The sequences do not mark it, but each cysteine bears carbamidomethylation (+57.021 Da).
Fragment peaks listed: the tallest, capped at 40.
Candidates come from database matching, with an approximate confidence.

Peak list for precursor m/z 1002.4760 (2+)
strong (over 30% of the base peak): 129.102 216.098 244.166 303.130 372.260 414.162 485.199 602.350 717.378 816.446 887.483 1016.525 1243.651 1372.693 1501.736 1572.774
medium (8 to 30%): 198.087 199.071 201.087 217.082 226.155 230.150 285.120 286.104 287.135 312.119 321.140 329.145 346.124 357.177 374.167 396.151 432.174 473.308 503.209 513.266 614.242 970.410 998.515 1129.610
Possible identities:
* ESSQAEENIEAVDETKPK | 99%
Modified residues: none | Molecular formula: C82H134N22O36 | Error: +2.2 ppm | Bond coverage: 14 of 17 | Source protein: Neuromodulin (GAP43, P17677) | Residues: 201-218 | Organism: Homo sapiens | Measured neutral mass: 2002.937 Da | Residues the ladder does not order: E1-S2, S3-Q4, P17-K18
Annotation:
244.17 → y2
372.26 → y3
473.31 → y4
602.35 → y5
717.38 → y6
816.45 → y7
887.48 → y8
1016.53 → y9
1129.61 → y10
1243.65 → y11
1372.69 → y12
1501.74 → y13
1572.77 → y14
217.08 → b2
432.17 → b4
503.21 → b5
129.10 → y1-H2O
226.16 → y2-H2O
998.52 → y9-H2O
199.07 → b2-H2O
286.10 → b3-H2O
414.16 → b4-H2O
485.20 → b5-H2O
614.24 → b6-H2O
970.41 → b9-H2O
198.09 → internal-SQ-H2O
201.09 → internal-AE
216.10 → internal-SQ
230.15 → internal-TK
285.12 → internal-SSQ-H2O
287.14 → internal-SQA
303.13 → internal-SSQ
329.15 → internal-QAE
346.12 → internal-DET
357.18 → internal-ENI
374.17 → internal-SSQA

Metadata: Source organism: Homo sapiens. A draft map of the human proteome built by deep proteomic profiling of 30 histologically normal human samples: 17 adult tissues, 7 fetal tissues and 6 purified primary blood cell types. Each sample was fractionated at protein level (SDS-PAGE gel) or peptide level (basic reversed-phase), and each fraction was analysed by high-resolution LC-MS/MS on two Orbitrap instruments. Fragmentation method: HCD.